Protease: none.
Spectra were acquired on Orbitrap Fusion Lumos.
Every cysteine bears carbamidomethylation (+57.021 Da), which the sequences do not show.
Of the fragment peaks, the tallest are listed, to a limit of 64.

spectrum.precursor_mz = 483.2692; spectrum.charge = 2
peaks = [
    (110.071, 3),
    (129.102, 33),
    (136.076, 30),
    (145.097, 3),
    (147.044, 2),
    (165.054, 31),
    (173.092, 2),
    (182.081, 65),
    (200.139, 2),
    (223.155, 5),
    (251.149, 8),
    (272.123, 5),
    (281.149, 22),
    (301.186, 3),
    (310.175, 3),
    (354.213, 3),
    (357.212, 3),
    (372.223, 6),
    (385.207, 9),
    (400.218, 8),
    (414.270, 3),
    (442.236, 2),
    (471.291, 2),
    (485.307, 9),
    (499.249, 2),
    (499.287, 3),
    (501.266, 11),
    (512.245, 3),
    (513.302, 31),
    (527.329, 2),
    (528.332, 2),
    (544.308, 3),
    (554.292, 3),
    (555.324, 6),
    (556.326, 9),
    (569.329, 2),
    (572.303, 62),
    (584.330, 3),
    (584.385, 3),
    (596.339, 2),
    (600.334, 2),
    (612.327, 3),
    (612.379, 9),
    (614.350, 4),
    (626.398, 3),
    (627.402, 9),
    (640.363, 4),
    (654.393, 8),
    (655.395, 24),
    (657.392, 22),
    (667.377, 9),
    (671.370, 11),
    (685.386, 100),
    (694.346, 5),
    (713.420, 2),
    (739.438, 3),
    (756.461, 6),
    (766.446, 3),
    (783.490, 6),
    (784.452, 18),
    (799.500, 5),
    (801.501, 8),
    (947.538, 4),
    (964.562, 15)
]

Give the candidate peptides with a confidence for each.
TAKAEAIVY
Certainty: 0.99

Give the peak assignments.
| m/z | ion |
|---|---|
| 182.081 | y1 |
| 281.149 | y2 |
| 173.092 | b2 |
| 301.186 | b3 |
| 372.223 | b4 |
| 501.266 | b5 |
| 572.303 | b6 |
| 685.386 | b7 |
| 784.452 | b8 |
| 354.213 | b4-H2O |
| 554.292 | b6-H2O |
| 667.377 | b7-H2O |
| 766.446 | b8-H2O |
| 145.097 | a2 |
| 544.308 | a6 |
| 657.392 | a7 |
| 756.461 | a8 |
| 200.139 | AK internal |
| 272.123 | AEA internal |
| 385.207 | AEAI internal |
| 400.218 | AKAE internal |
| 136.076 | imm. Y |